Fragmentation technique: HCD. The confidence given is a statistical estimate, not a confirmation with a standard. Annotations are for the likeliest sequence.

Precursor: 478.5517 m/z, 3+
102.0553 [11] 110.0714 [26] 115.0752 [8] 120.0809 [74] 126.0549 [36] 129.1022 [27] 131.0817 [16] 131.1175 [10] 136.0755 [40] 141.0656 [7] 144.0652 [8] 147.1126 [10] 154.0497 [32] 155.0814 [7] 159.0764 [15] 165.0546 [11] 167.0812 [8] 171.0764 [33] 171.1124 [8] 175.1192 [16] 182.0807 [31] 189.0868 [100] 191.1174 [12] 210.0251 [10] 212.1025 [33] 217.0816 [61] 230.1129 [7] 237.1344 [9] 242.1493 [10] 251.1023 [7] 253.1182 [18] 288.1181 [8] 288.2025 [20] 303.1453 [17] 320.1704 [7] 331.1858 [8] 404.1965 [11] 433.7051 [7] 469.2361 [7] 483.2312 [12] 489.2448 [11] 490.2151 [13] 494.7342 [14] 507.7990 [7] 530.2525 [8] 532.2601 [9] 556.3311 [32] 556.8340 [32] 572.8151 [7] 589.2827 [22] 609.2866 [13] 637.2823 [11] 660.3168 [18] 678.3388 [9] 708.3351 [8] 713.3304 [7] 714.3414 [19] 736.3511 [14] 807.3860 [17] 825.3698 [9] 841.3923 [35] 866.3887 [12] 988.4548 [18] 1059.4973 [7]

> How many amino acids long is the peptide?
Length: 14 residues.

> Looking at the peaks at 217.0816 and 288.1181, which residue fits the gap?
For a gap of 71.0365, the match is alanine (A), with residue mass 71.0371.

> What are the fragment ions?
y1 +Y at 182.0807, y2 +A at 253.1182, y4 +HV at 489.2448, y6 +SH at 713.3304, y8 +GA at 841.3923, y9 +F at 988.4548, y9²⁺ at 494.7342, y10 +A at 1059.4973, y10²⁺ at 530.2525, y12²⁺ +AS at 609.2866, b2 +SE at 217.0816, b3 +A at 288.1181, a2 at 189.0868, int(AS-CO) at 131.0817, int(AS-H2O) at 141.0656, int(AS) at 159.0764, int(VA) at 171.1124, int(ASA-H2O) at 212.1025, int(ASA) at 230.1129, int(HV) at 237.1344, immonium E at 102.0553, immonium H at 110.0714, immonium F at 120.0809, immonium Y at 136.0755

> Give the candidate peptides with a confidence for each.
SEASAFGASHHVAY [near certain]

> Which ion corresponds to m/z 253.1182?
The identity of the m/z 253.1182 peak is y2: the last 2 residues (AY), charge 1+.

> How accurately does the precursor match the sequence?
Since the calculated m/z is 478.5530, the error works out to -2.7 ppm.